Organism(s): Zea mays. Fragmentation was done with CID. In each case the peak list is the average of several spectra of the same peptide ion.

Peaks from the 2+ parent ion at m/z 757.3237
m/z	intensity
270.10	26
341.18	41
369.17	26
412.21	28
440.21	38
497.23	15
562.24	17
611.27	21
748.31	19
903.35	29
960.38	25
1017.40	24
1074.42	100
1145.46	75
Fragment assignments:
mz,ion
562.24,y4
903.35,y7
960.38,y8
1017.40,y9
1074.42,y10
1145.46,y11
270.10,b3
369.17,b4
440.21,b5
497.23,b6
611.27,b8
341.18,a4
412.21,a5
748.31,parent-H2O++
Leading candidate: GPDVAGGGPEDEEER (confidence 0.99)
Molecular formula: C60H92N18O28
Matched intensity: 100%